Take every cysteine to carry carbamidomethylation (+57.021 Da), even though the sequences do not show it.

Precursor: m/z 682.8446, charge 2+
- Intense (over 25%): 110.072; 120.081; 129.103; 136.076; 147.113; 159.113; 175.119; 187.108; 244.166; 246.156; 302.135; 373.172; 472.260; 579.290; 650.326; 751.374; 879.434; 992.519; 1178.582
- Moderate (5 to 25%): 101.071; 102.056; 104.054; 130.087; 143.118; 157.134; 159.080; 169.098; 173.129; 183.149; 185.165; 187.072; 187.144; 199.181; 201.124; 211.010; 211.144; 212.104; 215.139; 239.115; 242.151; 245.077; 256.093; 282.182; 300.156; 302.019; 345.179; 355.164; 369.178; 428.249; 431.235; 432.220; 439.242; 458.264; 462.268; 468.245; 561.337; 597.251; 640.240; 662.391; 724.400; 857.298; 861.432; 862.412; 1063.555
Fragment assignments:
175.12,y1
246.16,y2
432.22,y4
579.29,y5
650.33,y6
751.37,y7
879.43,y8
992.52,y9
1063.56,y10
1178.58,y11
187.11,b2
302.14,b3
373.17,b4
862.41,y8-17
169.10,b2-18
355.16,b4-18
468.25,b5-18
159.11,a2
345.18,a4
187.07,int. DA
242.15,int. LQ
300.16,int. DAL
101.07,imm Q
120.08,imm F
Peptide: SVDALQTAFADAR
Confidence: 99%
Chemical formula: C58H93N17O21
Precursor mass error: +1.1 ppm
Share of listed intensity explained: 61%
Protein: Perilipin-5 (PLIN5, Q00G26)
Protein's organism: Homo sapiens
Precursor neutral mass: 1363.675 Da
Order taken from the database: S1-V2, A10-D11

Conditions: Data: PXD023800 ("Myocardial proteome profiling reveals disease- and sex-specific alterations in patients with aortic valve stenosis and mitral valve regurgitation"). The sample is from Homo sapiens. Conditions of this sample: run type: pooled QC; method: Q Exactive HF-X, label-free data-dependent acquisition, unfractionated. Peptides were produced with trypsin as the protease. MS2 fragmentation method: HCD.